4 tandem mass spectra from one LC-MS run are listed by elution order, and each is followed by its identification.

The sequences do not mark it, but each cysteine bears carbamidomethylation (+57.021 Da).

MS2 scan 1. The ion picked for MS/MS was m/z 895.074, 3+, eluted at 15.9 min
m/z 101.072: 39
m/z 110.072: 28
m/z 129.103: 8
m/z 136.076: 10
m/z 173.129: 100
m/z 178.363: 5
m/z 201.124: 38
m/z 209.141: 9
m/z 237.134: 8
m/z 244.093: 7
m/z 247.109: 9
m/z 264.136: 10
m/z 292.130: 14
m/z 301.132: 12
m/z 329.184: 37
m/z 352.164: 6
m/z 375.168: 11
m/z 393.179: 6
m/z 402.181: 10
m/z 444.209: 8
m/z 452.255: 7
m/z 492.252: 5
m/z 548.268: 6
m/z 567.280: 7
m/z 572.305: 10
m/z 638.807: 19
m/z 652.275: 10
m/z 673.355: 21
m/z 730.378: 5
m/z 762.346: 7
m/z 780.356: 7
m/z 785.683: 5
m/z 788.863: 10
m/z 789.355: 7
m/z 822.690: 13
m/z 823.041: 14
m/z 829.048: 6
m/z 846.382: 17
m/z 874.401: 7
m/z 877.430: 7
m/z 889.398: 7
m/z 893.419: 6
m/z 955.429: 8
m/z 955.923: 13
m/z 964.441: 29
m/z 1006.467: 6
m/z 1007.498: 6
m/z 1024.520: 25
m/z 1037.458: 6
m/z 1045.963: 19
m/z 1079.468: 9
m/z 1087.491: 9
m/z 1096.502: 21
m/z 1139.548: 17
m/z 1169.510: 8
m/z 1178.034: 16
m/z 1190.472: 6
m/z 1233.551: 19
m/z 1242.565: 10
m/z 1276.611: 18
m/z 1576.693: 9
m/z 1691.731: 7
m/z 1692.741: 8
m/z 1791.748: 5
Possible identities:
#1 SIQYTYHVDANDHDQSRKSQQY	99%
Fragment matches:
m/z 101.072: 39 "immonium Q"
m/z 110.072: 28 "immonium H"
m/z 129.103: 8 "n/a"
m/z 136.076: 10 "immonium Y"
m/z 173.129: 100 "a2"
m/z 178.363: 5 "n/a"
m/z 201.124: 38 "b2"
m/z 209.141: 9 "int HV-CO"
m/z 237.134: 8 "int HV"
m/z 244.093: 7 "int DQ"
m/z 247.109: 9 "n/a"
m/z 264.136: 10 "n/a"
m/z 292.130: 14 "y2-H2O"
m/z 301.132: 12 "int YH"
m/z 329.184: 37 "b3"
m/z 352.164: 6 "int HVD"
m/z 375.168: 11 "int QYT-H2O"
m/z 393.179: 6 "int QYT"
m/z 402.181: 10 "int TYH"
m/z 444.209: 8 "n/a"
m/z 452.255: 7 "n/a"
m/z 492.252: 5 "b4"
m/z 548.268: 6 "n/a"
m/z 567.280: 7 "n/a"
m/z 572.305: 10 "n/a"
m/z 638.807: 19 "y10++"
m/z 652.275: 10 "n/a"
m/z 673.355: 21 "n/a"
m/z 730.378: 5 "n/a"
m/z 762.346: 7 "n/a"
m/z 780.356: 7 "y13-NH3++"
m/z 785.683: 5 "y19+++"
m/z 788.863: 10 "y13++"
m/z 789.355: 7 "n/a"
m/z 822.690: 13 "n/a"
m/z 823.041: 14 "n/a"
m/z 829.048: 6 "n/a"
m/z 846.382: 17 "y14++"
m/z 874.401: 7 "n/a"
m/z 877.430: 7 "n/a"
m/z 889.398: 7 "precursor-NH3+++"
m/z 893.419: 6 "b7"
m/z 955.429: 8 "y16-H2O++"
m/z 955.923: 13 "y16-NH3++"
m/z 964.441: 29 "y16++"
m/z 1006.467: 6 "n/a"
m/z 1007.498: 6 "y8-NH3"
m/z 1024.520: 25 "y8"
m/z 1037.458: 6 "y17-NH3++"
m/z 1045.963: 19 "y17++"
m/z 1079.468: 9 "n/a"
m/z 1087.491: 9 "y18-H2O++"
m/z 1096.502: 21 "y18++"
m/z 1139.548: 17 "y9"
m/z 1169.510: 8 "y19-NH3++"
m/z 1178.034: 16 "y19++"
m/z 1190.472: 6 "n/a"
m/z 1233.551: 19 "y20-NH3++"
m/z 1242.565: 10 "b21-H2O++"
m/z 1276.611: 18 "y10"
m/z 1576.693: 9 "n/a"
m/z 1691.731: 7 "y14"
m/z 1692.741: 8 "y14 isotope"
m/z 1791.748: 5 "n/a"

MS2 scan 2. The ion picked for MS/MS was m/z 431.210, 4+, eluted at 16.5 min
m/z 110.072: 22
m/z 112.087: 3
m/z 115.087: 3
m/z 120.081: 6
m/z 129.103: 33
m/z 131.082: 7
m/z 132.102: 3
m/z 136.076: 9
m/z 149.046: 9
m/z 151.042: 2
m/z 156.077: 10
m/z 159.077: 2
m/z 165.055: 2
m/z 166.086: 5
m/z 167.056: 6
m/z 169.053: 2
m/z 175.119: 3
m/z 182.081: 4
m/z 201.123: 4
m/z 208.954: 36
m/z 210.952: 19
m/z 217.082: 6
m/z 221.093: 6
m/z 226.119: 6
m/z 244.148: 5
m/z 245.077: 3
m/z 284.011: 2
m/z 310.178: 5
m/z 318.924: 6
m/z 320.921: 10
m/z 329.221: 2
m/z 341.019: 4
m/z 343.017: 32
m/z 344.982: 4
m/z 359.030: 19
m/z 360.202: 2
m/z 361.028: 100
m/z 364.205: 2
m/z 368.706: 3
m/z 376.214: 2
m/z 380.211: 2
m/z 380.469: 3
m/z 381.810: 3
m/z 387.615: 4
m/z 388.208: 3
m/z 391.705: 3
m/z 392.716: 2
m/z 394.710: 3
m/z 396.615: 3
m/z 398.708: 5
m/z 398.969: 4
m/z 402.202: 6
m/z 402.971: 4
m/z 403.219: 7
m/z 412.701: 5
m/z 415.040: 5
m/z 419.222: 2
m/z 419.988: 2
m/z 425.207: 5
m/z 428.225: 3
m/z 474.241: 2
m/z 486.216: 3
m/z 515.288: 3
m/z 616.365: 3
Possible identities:
#1 SAKDIDGHM[Oxidation]VNLDKY	90%
Fragment matches:
m/z 110.072: 22 "immonium H"
m/z 112.087: 3 "n/a"
m/z 115.087: 3 "n/a"
m/z 120.081: 6 "n/a"
m/z 129.103: 33 "n/a"
m/z 131.082: 7 "a2"
m/z 132.102: 3 "n/a"
m/z 136.076: 9 "immonium Y"
m/z 149.046: 9 "n/a"
m/z 151.042: 2 "n/a"
m/z 156.077: 10 "n/a"
m/z 159.077: 2 "b2"
m/z 165.055: 2 "n/a"
m/z 166.086: 5 "n/a"
m/z 167.056: 6 "n/a"
m/z 169.053: 2 "n/a"
m/z 175.119: 3 "n/a"
m/z 182.081: 4 "y1"
m/z 201.123: 4 "n/a"
m/z 208.954: 36 "n/a"
m/z 210.952: 19 "n/a"
m/z 217.082: 6 "n/a"
m/z 221.093: 6 "n/a"
m/z 226.119: 6 "n/a"
m/z 244.148: 5 "n/a"
m/z 245.077: 3 "n/a"
m/z 284.011: 2 "n/a"
m/z 310.178: 5 "y2"
m/z 318.924: 6 "n/a"
m/z 320.921: 10 "n/a"
m/z 329.221: 2 "n/a"
m/z 341.019: 4 "n/a"
m/z 343.017: 32 "n/a"
m/z 344.982: 4 "n/a"
m/z 359.030: 19 "n/a"
m/z 360.202: 2 "n/a"
m/z 361.028: 100 "n/a"
m/z 364.205: 2 "n/a"
m/z 368.706: 3 "n/a"
m/z 376.214: 2 "n/a"
m/z 380.211: 2 "n/a"
m/z 380.469: 3 "n/a"
m/z 381.810: 3 "n/a"
m/z 387.615: 4 "n/a"
m/z 388.208: 3 "n/a"
m/z 391.705: 3 "n/a"
m/z 392.716: 2 "n/a"
m/z 394.710: 3 "n/a"
m/z 396.615: 3 "n/a"
m/z 398.708: 5 "n/a"
m/z 398.969: 4 "n/a"
m/z 402.202: 6 "b4"
m/z 402.971: 4 "n/a"
m/z 403.219: 7 "n/a"
m/z 412.701: 5 "b8++"
m/z 415.040: 5 "n/a"
m/z 419.222: 2 "n/a"
m/z 419.988: 2 "n/a"
m/z 425.207: 5 "y3"
m/z 428.225: 3 "n/a"
m/z 474.241: 2 "n/a"
m/z 486.216: 3 "b9++"
m/z 515.288: 3 "b5"
m/z 616.365: 3 "n/a"

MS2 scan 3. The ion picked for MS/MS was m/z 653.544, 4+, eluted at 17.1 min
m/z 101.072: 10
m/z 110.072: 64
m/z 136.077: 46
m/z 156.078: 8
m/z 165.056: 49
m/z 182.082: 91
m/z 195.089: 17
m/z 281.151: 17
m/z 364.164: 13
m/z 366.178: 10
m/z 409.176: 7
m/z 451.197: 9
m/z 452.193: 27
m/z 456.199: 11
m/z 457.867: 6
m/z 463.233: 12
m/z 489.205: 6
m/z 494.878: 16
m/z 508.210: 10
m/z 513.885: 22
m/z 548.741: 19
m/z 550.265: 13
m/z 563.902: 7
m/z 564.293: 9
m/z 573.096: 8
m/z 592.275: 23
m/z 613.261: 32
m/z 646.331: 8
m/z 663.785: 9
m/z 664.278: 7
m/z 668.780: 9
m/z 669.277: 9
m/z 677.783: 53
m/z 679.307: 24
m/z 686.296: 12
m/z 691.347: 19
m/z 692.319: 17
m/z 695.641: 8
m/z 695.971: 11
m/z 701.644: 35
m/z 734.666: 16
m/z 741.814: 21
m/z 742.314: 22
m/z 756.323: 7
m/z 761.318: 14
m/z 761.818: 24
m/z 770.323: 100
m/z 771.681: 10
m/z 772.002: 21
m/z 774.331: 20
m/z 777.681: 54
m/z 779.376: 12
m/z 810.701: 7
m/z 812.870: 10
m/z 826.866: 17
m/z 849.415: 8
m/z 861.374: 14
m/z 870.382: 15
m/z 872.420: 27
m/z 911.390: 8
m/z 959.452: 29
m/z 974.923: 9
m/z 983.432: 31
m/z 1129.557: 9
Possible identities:
#1 HGQEQGHHGQEEQGLSPEHVEVY	99%
Fragment matches:
m/z 101.072: 10 "immonium Q"
m/z 110.072: 64 "immonium H"
m/z 136.077: 46 "immonium Y"
m/z 156.078: 8 "n/a"
m/z 165.056: 49 "n/a"
m/z 182.082: 91 "y1"
m/z 195.089: 17 "b2"
m/z 281.151: 17 "y2"
m/z 364.164: 13 "int PEH"
m/z 366.178: 10 "int EHV"
m/z 409.176: 7 "b11+++"
m/z 451.197: 9 "int SPEH"
m/z 452.193: 27 "b4"
m/z 456.199: 11 "b8++"
m/z 457.867: 6 "n/a"
m/z 463.233: 12 "int PEHV"
m/z 489.205: 6 "n/a"
m/z 494.878: 16 "b13+++"
m/z 508.210: 10 "n/a"
m/z 513.885: 22 "b14+++"
m/z 548.741: 19 "b10++"
m/z 550.265: 13 "n/a"
m/z 563.902: 7 "n/a"
m/z 564.293: 9 "n/a"
m/z 573.096: 8 "n/a"
m/z 592.275: 23 "int PEHVE"
m/z 613.261: 32 "b11++"
m/z 646.331: 8 "n/a"
m/z 663.785: 9 "n/a"
m/z 664.278: 7 "n/a"
m/z 668.780: 9 "b12-H2O++"
m/z 669.277: 9 "b12-NH3++"
m/z 677.783: 53 "b12++"
m/z 679.307: 24 "n/a"
m/z 686.296: 12 "n/a"
m/z 691.347: 19 "int PEHVEV"
m/z 692.319: 17 "n/a"
m/z 695.641: 8 "n/a"
m/z 695.971: 11 "n/a"
m/z 701.644: 35 "b19+++"
m/z 734.666: 16 "b20+++"
m/z 741.814: 21 "b13++"
m/z 742.314: 22 "b13++ isotope"
m/z 756.323: 7 "b7-H2O"
m/z 761.318: 14 "b14-H2O++"
m/z 761.818: 24 "b14-NH3++"
m/z 770.323: 100 "b14++"
m/z 771.681: 10 "n/a"
m/z 772.002: 21 "n/a"
m/z 774.331: 20 "b7"
m/z 777.681: 54 "b21+++"
m/z 779.376: 12 "n/a"
m/z 810.701: 7 "b22+++"
m/z 812.870: 10 "n/a"
m/z 826.866: 17 "b15++"
m/z 849.415: 8 "n/a"
m/z 861.374: 14 "b16-H2O++"
m/z 870.382: 15 "b16++"
m/z 872.420: 27 "y7"
m/z 911.390: 8 "b8"
m/z 959.452: 29 "y8"
m/z 974.923: 9 "b18-NH3++"
m/z 983.432: 31 "b18++"
m/z 1129.557: 9 "y10"

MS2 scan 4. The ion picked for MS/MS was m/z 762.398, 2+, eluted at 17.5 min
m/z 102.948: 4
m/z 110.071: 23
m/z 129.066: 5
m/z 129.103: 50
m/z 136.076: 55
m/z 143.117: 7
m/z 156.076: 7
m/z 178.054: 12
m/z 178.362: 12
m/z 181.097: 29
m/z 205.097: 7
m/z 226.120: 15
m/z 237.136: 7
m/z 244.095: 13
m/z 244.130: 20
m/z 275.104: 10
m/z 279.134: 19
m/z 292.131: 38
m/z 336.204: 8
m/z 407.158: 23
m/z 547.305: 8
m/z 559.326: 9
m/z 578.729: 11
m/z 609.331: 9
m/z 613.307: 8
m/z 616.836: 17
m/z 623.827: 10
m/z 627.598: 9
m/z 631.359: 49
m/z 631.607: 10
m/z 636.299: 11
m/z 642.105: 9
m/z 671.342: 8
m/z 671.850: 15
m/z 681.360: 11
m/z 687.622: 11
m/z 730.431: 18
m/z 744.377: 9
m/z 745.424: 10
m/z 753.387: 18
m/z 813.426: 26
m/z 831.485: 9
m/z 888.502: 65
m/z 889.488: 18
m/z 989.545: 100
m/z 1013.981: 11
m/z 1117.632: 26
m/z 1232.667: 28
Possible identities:
#1 YQDKTGTVPRVPY	99%
Fragment matches:
m/z 102.948: 4 "n/a"
m/z 110.071: 23 "n/a"
m/z 129.066: 5 "n/a"
m/z 129.103: 50 "n/a"
m/z 136.076: 55 "immonium Y"
m/z 143.117: 7 "n/a"
m/z 156.076: 7 "n/a"
m/z 178.054: 12 "n/a"
m/z 178.362: 12 "n/a"
m/z 181.097: 29 "n/a"
m/z 205.097: 7 "n/a"
m/z 226.120: 15 "n/a"
m/z 237.136: 7 "n/a"
m/z 244.095: 13 "int QD"
m/z 244.130: 20 "int DK"
m/z 275.104: 10 "b2-NH3"
m/z 279.134: 19 "y2"
m/z 292.131: 38 "b2"
m/z 336.204: 8 "n/a"
m/z 407.158: 23 "b3"
m/z 547.305: 8 "n/a"
m/z 559.326: 9 "y10++"
m/z 578.729: 11 "n/a"
m/z 609.331: 9 "n/a"
m/z 613.307: 8 "n/a"
m/z 616.836: 17 "y11++"
m/z 623.827: 10 "n/a"
m/z 627.598: 9 "n/a"
m/z 631.359: 49 "y5"
m/z 631.607: 10 "n/a"
m/z 636.299: 11 "b5"
m/z 642.105: 9 "n/a"
m/z 671.342: 8 "n/a"
m/z 671.850: 15 "b12++"
m/z 681.360: 11 "n/a"
m/z 687.622: 11 "n/a"
m/z 730.431: 18 "y6"
m/z 744.377: 9 "n/a"
m/z 745.424: 10 "n/a"
m/z 753.387: 18 "precursor-H2O++"
m/z 813.426: 26 "n/a"
m/z 831.485: 9 "y7"
m/z 888.502: 65 "y8"
m/z 889.488: 18 "n/a"
m/z 989.545: 100 "y9"
m/z 1013.981: 11 "n/a"
m/z 1117.632: 26 "y10"
m/z 1232.667: 28 "y11"

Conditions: The origin of the sample is Homo sapiens. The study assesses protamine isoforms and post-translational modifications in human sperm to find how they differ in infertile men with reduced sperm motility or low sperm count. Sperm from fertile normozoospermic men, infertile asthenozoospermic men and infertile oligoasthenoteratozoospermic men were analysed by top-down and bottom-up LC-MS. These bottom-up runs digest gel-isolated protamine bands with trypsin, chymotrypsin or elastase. Sample conditions: material: sperm; extract: acid-extracted protamines, gel bands of protamine 1 and 2. Digestion: chymotrypsin. Mass spectrometer used: Orbitrap Fusion Lumos.